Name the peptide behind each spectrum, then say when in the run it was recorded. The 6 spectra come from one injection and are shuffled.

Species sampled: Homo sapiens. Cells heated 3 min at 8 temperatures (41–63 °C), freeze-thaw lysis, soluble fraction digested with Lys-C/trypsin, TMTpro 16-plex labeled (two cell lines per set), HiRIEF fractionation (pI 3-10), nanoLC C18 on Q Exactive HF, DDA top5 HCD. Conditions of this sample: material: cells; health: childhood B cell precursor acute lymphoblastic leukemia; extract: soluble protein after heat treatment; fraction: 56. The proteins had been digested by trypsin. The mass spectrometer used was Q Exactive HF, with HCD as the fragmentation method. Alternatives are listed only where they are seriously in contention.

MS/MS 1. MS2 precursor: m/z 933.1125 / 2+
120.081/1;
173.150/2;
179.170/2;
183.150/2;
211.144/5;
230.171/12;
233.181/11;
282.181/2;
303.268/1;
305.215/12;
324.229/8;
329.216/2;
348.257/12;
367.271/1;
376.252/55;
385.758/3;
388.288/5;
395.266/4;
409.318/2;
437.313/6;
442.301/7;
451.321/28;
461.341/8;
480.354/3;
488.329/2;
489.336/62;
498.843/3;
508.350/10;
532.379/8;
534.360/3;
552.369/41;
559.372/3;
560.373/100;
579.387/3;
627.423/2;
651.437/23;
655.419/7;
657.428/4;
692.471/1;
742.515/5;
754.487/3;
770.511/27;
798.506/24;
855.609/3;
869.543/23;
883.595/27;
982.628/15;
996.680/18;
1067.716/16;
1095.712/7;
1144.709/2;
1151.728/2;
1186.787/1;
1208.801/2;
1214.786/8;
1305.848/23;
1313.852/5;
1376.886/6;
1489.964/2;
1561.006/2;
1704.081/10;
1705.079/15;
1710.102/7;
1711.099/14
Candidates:
#1 (tmtpro)-ALAPLLLAFVTK(tmtpro): almost certain
Fragment ions:
m/z 120.081: immonium F
m/z 183.150: internal PL-CO
m/z 211.144: internal PL
m/z 282.181: internal LAP
m/z 305.215: tag ion
m/z 324.229: internal PLL
m/z 348.257: a1+
m/z 376.252: b1+
m/z 395.266: internal LAPL
m/z 437.313: internal PLLL
m/z 451.321: y1+
m/z 461.341: a2+
m/z 489.336: b2+
m/z 508.350: internal PLLLA
m/z 532.379: a3+
m/z 534.360: y2-H2O+
m/z 552.369: y2+
m/z 560.373: b3+
m/z 651.437: y3+
m/z 655.419: internal PLLLAF
m/z 657.428: b4+
m/z 742.515: a5+
m/z 770.511: b5+
m/z 798.506: y4+
m/z 869.543: y5+
m/z 883.595: b6+
m/z 982.628: y6+
m/z 996.680: b7+
m/z 1067.716: b8+
m/z 1095.712: y7+
m/z 1186.787: a9+
m/z 1208.801: y8+
m/z 1214.786: b9+
m/z 1305.848: y9+
m/z 1313.852: b10+
m/z 1376.886: y10+
m/z 1489.964: y11+
Eluted at 61.1 min

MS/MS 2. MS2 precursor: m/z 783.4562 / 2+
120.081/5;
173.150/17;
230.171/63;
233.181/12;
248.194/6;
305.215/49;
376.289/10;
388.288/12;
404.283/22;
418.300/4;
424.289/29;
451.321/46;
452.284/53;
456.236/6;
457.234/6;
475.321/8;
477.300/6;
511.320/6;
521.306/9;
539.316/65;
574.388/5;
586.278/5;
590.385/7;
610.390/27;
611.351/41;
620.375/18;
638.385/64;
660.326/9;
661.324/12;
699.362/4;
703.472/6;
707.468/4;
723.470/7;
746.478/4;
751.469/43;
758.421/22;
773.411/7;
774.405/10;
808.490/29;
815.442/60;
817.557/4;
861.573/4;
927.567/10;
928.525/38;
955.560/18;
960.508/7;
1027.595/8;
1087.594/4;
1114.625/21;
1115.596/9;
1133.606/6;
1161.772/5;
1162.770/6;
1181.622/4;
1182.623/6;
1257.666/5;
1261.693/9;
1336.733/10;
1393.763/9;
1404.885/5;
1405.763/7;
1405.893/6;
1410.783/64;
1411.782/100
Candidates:
#1 (tmtpro)-FSVLGFC(cam)K(tmtpro): almost certain
Fragment ions:
m/z 120.081: immonium F
m/z 305.215: tag ion
m/z 424.289: a1+
m/z 451.321: y1+
m/z 452.284: b1+
m/z 511.320: a2+
m/z 521.306: b2-H2O+
m/z 539.316: b2+
m/z 610.390: a3+
m/z 611.351: y2+
m/z 620.375: b3-H2O+
m/z 638.385: b3+
m/z 723.470: a4+
m/z 751.469: b4+
m/z 758.421: y3+
m/z 808.490: b5+
m/z 815.442: y4+
m/z 927.567: a6+
m/z 928.525: y5+
m/z 955.560: b6+
m/z 1027.595: y6+
m/z 1087.594: a7+
m/z 1114.625: y7+
m/z 1115.596: b7+
Eluted at 50.7 min

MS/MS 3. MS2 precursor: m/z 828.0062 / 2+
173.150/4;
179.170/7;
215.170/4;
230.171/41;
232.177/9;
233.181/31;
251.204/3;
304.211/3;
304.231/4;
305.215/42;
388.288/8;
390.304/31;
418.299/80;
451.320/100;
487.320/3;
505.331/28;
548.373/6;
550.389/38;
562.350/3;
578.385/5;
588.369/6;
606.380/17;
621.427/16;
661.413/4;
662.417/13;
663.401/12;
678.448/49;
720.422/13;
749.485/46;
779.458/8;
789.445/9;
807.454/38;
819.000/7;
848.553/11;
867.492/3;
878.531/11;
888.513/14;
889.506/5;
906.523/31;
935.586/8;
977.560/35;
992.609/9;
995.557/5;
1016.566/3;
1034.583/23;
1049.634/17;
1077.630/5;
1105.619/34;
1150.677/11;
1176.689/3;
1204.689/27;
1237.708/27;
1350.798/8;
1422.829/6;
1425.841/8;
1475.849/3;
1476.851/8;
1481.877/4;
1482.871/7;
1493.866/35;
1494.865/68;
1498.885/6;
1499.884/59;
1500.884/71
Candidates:
#1 (tmtpro)-LSTGGSVAGAVK(tmtpro): almost certain
Fragment ions:
m/z 305.215: tag ion
m/z 390.304: a1+
m/z 418.299: b1+
m/z 451.320: y1+
m/z 487.320: b2-H2O+
m/z 505.331: b2+
m/z 550.389: y2+
m/z 578.385: a3+
m/z 588.369: b3-H2O+
m/z 606.380: b3+
m/z 621.427: y3+
m/z 663.401: b4+
m/z 678.448: y4+
m/z 720.422: b5+
m/z 749.485: y5+
m/z 779.458: a6+
m/z 789.445: b6-H2O+
m/z 807.454: b6+
m/z 819.000: p-H2O++
m/z 848.553: y6+
m/z 878.531: a7+
m/z 888.513: b7-H2O+
m/z 906.523: b7+
m/z 935.586: y7+
m/z 977.560: b8+
m/z 992.609: y8+
m/z 1016.566: b9-H2O+
m/z 1034.583: b9+
m/z 1049.634: y9+
m/z 1077.630: a10+
m/z 1105.619: b10+
m/z 1150.677: y10+
m/z 1176.689: a11+
m/z 1204.689: b11+
m/z 1237.708: y11+
Eluted at 35.4 min

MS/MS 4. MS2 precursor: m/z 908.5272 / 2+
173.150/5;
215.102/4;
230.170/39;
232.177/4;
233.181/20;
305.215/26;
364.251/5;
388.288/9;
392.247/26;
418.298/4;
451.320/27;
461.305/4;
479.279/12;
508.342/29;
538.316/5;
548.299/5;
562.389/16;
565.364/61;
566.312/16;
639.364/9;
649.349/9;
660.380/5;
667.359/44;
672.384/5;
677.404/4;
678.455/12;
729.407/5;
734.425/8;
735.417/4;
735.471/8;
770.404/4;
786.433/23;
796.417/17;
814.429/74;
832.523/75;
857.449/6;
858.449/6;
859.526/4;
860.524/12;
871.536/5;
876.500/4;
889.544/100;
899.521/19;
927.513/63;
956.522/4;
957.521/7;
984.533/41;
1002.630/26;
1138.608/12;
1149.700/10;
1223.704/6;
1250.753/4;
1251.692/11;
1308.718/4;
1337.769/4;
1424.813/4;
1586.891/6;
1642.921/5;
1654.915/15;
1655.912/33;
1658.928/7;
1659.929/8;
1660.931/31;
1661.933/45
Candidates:
#1 (tmtpro)-SSSTFLGPGLGGK(tmtpro): almost certain
Fragment ions:
m/z 305.215: tag ion
m/z 364.251: a1+
m/z 392.247: b1+
m/z 451.320: y1+
m/z 479.279: b2+
m/z 508.342: y2+
m/z 538.316: a3+
m/z 548.299: b3-H2O+
m/z 565.364: y3+
m/z 566.312: b3+
m/z 639.364: a4+
m/z 649.349: b4-H2O+
m/z 667.359: b4+
m/z 735.471: y5+
m/z 786.433: a5+
m/z 796.417: b5-H2O+
m/z 814.429: b5+
m/z 832.523: y6+
m/z 889.544: y7+
m/z 899.521: p-H2O++
m/z 927.513: b6+
m/z 984.533: b7+
m/z 1002.630: y8+
m/z 1138.608: b9+
m/z 1149.700: y9+
m/z 1223.704: a10+
m/z 1250.753: y10+
m/z 1251.692: b10+
m/z 1308.718: b11+
m/z 1337.769: y11+
m/z 1424.813: y12+
Eluted at 42.0 min

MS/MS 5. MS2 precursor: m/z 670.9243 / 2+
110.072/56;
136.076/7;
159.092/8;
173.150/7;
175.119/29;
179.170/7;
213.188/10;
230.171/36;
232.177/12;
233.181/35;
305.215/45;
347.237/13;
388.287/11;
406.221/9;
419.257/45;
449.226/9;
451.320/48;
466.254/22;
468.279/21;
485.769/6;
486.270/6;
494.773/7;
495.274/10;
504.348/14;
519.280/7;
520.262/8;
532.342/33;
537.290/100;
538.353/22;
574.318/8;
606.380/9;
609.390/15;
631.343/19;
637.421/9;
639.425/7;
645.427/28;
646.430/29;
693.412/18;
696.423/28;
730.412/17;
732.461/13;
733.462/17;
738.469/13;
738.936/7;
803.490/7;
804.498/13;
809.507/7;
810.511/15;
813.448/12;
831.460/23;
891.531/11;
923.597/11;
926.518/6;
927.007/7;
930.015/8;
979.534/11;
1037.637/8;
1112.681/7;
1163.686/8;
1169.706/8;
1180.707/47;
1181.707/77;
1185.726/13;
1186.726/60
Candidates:
#1 (tmtpro)-NLLSASK(tmtpro): almost certain
Fragment ions:
m/z 305.215: tag ion
m/z 419.257: b1+
m/z 451.320: y1+
m/z 504.348: a2+
m/z 532.342: b2+
m/z 538.353: y2+
m/z 609.390: y3+
m/z 645.427: b3+
m/z 696.423: y4+
m/z 732.461: b4+
m/z 803.490: b5+
m/z 809.507: y5+
Eluted at 35.9 min

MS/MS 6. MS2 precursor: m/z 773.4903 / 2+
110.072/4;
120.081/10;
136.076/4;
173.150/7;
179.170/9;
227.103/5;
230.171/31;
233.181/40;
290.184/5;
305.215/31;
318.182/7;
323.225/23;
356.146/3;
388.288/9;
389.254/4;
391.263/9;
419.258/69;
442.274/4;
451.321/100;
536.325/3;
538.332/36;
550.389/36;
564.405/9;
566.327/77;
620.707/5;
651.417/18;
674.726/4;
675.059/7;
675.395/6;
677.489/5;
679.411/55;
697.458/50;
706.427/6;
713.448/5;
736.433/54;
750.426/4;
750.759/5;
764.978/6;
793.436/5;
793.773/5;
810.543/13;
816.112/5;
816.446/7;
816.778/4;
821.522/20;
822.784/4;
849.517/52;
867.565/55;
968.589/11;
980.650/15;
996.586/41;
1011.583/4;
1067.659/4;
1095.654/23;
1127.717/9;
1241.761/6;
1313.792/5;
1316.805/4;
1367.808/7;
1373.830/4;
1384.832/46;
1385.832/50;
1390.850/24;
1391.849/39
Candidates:
#1 (tmtpro)-NFIGLFVK(tmtpro): almost certain
Fragment ions:
m/z 120.081: immonium F
m/z 305.215: tag ion
m/z 318.182: internal FIG
m/z 391.263: a1+
m/z 419.258: b1+
m/z 451.321: y1+
m/z 538.332: a2+
m/z 550.389: y2+
m/z 566.327: b2+
m/z 651.417: a3+
m/z 679.411: b3+
m/z 697.458: y3+
m/z 736.433: b4+
m/z 764.978: p-NH3++
m/z 810.543: y4+
m/z 821.522: a5+
m/z 849.517: b5+
m/z 867.565: y5+
m/z 968.589: a6+
m/z 980.650: y6+
m/z 996.586: b6+
m/z 1067.659: a7+
m/z 1095.654: b7+
m/z 1127.717: y7+
Eluted at 55.3 min